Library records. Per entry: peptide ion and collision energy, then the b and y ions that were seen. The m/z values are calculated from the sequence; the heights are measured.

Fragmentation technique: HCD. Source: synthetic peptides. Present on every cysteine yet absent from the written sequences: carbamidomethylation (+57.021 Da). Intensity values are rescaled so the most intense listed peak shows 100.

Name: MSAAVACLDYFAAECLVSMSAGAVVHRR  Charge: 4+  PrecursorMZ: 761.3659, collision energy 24
175.119	4	y1
219.080	6	b2
290.117	7	b3
361.154	15	b4
433.259	2	y8²⁺
460.222	25	b5
476.775	6	y9²⁺
514.938	7	y14³⁺
531.260	14	b6
557.952	9	y15³⁺
581.631	13	y16³⁺
585.812	47	y11²⁺
605.310	14	y17³⁺
635.346	66	y12²⁺
654.333	19	y18³⁺
691.888	42	y13²⁺
771.903	82	y14²⁺
784.724	4	y21³⁺
804.374	5	b8
836.424	72	y15²⁺
838.068	5	y22³⁺
861.747	8	y23³⁺
871.943	100	y16²⁺
894.770	4	y24³⁺
907.462	97	y17²⁺
918.449	4	y25³⁺
919.401	26	b9
980.996	41	y18²⁺
1062.527	15	y19²⁺
1082.464	26	b10
1120.041	13	y20²⁺
1176.583	6	y21²⁺
1229.533	8	b11
1300.570	5	b12
1371.607	3	b13

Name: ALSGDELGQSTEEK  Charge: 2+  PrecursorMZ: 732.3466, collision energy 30
147.113	14	y1
185.128	46	b2
272.160	16	b3
405.198	8	y3
444.209	9	b5
506.246	11	y4
573.251	10	b6
593.278	30	y5
686.336	10	b7
721.336	9	y6
778.358	100	y7
891.442	55	y8
1020.484	28	y9
1135.511	16	y10
1192.533	34	y11
1279.565	91	y12

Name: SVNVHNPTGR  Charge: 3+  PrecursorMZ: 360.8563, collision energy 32
175.119	46	y1
187.108	13	b2
215.624	2	y4²⁺
232.140	7	y2
301.151	3	b3
341.175	29	y6²⁺
390.709	3	y7²⁺
430.241	100	y4
447.731	4	y8²⁺
544.284	73	y5
681.343	42	y6
780.411	2	y7

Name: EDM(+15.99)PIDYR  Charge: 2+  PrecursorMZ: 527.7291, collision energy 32
175.119	6	y1
245.077	7	b2
332.177	16	y5²⁺
338.182	76	y2
392.112	8	b3
405.694	4	y6²⁺
453.209	23	y3
566.293	7	y4
663.346	100	y5
810.381	4	y6

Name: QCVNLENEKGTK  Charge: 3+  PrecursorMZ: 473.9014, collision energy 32
147.113	22	y1
248.160	10	y2
289.096	10	b2
305.182	41	y3
338.685	18	y6²⁺
388.165	3	b3
403.206	19	y7²⁺
433.277	25	y4
459.748	52	y8²⁺
502.208	15	b4
516.770	71	y9²⁺
562.320	23	y5
566.304	33	y10²⁺
615.292	3	b5
637.296	8	b11²⁺
646.319	3	y11²⁺
676.362	100	y6
805.405	75	y7
918.489	26	y8
1032.532	15	y9

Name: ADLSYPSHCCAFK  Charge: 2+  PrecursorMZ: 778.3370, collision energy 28
147.113	13	y1
187.071	3	b2
294.181	12	y2
300.155	9	b3
387.187	16	b4
503.715	25	y8²⁺
585.247	14	y9²⁺
628.763	10	y10²⁺
685.280	18	y5
685.305	18	y11²⁺
822.339	8	y6
909.371	9	y7
1006.423	100	y8
1169.487	9	y9
1256.519	9	y10
1262.493	3	b11

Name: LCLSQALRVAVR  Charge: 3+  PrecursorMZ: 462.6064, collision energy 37
175.119	47	y1
274.122	19	b2
274.187	2	y2
300.701	1	y5²⁺
345.224	6	y3
357.243	2	y6²⁺
392.761	5	y7²⁺
444.293	8	y4
456.791	7	y8²⁺
500.307	56	y9²⁺
556.849	100	y10²⁺
600.394	1	y5
636.864	87	y11²⁺
713.478	1	y6
784.515	1	y7
912.574	1	y8